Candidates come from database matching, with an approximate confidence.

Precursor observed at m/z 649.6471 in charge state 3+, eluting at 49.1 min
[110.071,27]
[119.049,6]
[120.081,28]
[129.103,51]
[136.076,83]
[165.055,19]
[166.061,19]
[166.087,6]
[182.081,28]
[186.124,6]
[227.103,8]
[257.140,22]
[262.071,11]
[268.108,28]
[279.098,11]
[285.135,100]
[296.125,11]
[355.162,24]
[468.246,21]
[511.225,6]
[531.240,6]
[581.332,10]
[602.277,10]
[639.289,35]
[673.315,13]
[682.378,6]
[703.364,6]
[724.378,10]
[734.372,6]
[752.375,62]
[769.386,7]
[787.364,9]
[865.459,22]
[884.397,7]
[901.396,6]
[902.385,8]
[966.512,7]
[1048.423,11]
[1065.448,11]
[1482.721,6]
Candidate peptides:
  FHPEQLITGKEDAANNY - very strong, 99%
Modified residues: none; Monoisotopic mass: 1945.9170 Da; Precursor error: +1.3 ppm; Intensity explained: 70%; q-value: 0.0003; Residues the ladder does not order: F1-H2, P3-Q5, G9-A14
Ion assignments:
- imm(H), 110.071
- imm(F), 120.081
- imm(Y), 136.076
- y1, 182.081
- internal GK, 186.124
- internal PE, 227.103
- a2, 257.140
- y2-NH3, 279.098
- b2, 285.135
- y2, 296.125
- internal PEQ, 355.162
- internal PEQL, 468.246
- internal PEQLI, 581.332
- b5, 639.289
- internal PEQLIT, 682.378
- a6, 724.378
- b6, 752.375
- b14²⁺, 769.386
- b7, 865.459
- b8, 966.512
- y10-NH3, 1065.448

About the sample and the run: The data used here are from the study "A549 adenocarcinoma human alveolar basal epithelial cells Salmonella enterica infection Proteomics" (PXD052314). Species listed for the study: Escherichia coli and Homo sapiens. The sample: strain: A549; material: cells. Peptides analyzed as is, no protease digest. Instrument used: Orbitrap Exploris 480. Fragmentation used: HCD.